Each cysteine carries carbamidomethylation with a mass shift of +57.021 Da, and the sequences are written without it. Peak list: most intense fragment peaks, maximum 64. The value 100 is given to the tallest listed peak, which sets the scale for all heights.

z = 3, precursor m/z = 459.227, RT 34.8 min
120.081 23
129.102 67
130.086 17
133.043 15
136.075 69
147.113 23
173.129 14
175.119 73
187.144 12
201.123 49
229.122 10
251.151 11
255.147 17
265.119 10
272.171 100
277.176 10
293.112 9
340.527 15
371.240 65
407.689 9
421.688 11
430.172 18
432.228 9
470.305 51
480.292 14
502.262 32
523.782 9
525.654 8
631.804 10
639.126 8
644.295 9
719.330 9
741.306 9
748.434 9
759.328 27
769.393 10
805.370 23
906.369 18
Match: YEHLTDM[+15.9949]VVPR (0.99)
Modifications: oxidation on M7 | Molecular formula: C60H94N16O19S | Calculated mass: 1374.6602 Da | Share of listed intensity explained: 53% | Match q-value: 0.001
Explained peaks:
120.081 23 unassigned
129.102 67 unassigned
130.086 17 unassigned
133.043 15 unassigned
136.075 69 Imm-Y
147.113 23 unassigned
173.129 14 unassigned
175.119 73 y1+
187.144 12 unassigned
201.123 49 unassigned
229.122 10 unassigned
251.151 11 internal-HL
255.147 17 y2-NH3+
265.119 10 a2+
272.171 100 y2+
277.176 10 unassigned
293.112 9 b2+
340.527 15 unassigned
371.240 65 y3+
407.689 9 unassigned
421.688 11 unassigned
430.172 18 b3+
432.228 9 unassigned
470.305 51 y4+
480.292 14 unassigned
502.262 32 unassigned
523.782 9 unassigned
525.654 8 unassigned
631.804 10 unassigned
639.126 8 unassigned
644.295 9 b5+
719.330 9 unassigned
741.306 9 unassigned
748.434 9 unassigned
759.328 27 b6+
769.393 10 unassigned
805.370 23 unassigned
906.369 18 b7+

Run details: The enzyme used for digestion was trypsin. Mass spectrometer: Q Exactive HF.